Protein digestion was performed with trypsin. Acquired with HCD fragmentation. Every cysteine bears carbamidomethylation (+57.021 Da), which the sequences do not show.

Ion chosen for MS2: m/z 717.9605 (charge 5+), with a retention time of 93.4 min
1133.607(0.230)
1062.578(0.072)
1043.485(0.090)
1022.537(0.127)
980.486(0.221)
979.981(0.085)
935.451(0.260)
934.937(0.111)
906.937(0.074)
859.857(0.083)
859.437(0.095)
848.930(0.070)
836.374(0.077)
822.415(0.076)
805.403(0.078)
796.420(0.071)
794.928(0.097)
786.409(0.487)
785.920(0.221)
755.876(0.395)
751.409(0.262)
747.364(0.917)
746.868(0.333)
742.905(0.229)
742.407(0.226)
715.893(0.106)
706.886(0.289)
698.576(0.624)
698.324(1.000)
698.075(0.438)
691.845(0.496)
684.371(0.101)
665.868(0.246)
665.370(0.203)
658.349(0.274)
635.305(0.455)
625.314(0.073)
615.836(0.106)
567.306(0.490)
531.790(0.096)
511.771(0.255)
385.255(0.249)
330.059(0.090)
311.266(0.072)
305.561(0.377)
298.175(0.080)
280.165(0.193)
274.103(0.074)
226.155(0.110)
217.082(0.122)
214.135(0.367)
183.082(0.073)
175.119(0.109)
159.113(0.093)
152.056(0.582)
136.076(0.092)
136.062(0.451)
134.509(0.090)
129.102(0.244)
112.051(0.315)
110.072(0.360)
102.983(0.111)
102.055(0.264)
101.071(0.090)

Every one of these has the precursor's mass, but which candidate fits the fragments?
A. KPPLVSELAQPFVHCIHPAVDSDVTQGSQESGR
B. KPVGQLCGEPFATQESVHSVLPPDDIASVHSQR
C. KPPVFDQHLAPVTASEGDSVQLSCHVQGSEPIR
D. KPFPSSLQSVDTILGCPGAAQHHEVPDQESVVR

Result: C, KPPVFDQHLAPVTASEGDSVQLSCHVQGSEPIR. The b and y ion matches total 3 for A, 2 for B, 22 for C and 3 for D.

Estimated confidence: confident
Assignments: 175.119 [y1]; 385.255 [y3]; 658.349 [y6]; 786.409 [y7]; 1022.537 [y9]; 511.771 [y9++]; 635.305 [y11++]; 691.845 [y12++]; 755.876 [y13++]; 805.403 [y14++]; 848.930 [y15++]; 226.155 [b2]; 684.371 [b6]; 1062.578 [b9]; 531.790 [b9++]; 1133.607 [b10]; 567.306 [b10++]; 615.836 [b11++]; 665.370 [b12++]; 715.893 [b13++]; 751.409 [b14++]; 794.928 [b15++]; 746.868 [y13-H2O++]; 747.364 [y13-NH3++]; 706.886 [b13-H2O++]; 742.407 [b14-H2O++]; 742.905 [b14-NH3++]; 785.920 [b15-H2O++]; 979.981 [b19-H2O++]; 980.486 [b19-NH3++]; 217.082 [int SE]; 274.103 [int SEG]; 280.165 [int PVT-H2O]; 298.175 [int PVT]; 101.071 [immonium Q]; 102.055 [immonium E]; 110.072 [immonium H]; 665.868 [b12++ M+1]